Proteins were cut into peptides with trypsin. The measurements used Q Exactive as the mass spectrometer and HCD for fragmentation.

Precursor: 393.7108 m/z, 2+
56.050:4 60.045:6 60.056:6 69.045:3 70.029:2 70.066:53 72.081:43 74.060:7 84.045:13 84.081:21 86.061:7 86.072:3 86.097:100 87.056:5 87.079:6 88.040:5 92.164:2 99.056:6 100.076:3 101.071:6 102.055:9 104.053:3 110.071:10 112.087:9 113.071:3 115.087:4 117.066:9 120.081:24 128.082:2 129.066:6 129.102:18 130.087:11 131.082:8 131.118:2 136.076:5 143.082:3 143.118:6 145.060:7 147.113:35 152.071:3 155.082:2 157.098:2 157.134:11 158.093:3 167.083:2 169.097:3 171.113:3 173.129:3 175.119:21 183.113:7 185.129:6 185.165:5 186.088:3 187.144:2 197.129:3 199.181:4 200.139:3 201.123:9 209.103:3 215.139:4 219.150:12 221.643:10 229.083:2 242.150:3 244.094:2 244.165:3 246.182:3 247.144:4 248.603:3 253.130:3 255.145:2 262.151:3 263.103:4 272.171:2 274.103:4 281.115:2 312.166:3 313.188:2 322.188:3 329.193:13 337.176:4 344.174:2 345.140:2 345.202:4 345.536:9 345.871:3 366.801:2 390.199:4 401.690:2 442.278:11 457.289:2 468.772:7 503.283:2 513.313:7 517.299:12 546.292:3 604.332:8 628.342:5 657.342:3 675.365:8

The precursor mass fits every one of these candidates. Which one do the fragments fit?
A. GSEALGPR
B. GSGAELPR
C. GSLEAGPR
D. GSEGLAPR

GSEALGPR, labeled A. Counting the matched b and y ions gives 9 for A, 3 for B, 4 for C and 5 for D.

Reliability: very high, 99%
Peak labels: 60.045 is imm. S; 70.066 is imm. P; 84.045 is imm. E-H2O; 86.097 is imm. L/I; 102.055 is imm. E; 112.087 is imm. R-NH3; 117.066 is a2; 145.060 is b2; 158.093 is y1-NH3; 175.119 is y1; 221.643 is y4²⁺; 242.150 is int. ALG; 255.145 is y2-NH3; 272.171 is y2; 274.103 is b3; 312.166 is y3-NH3; 329.193 is y3; 345.140 is b4; 442.278 is y4; 513.313 is y5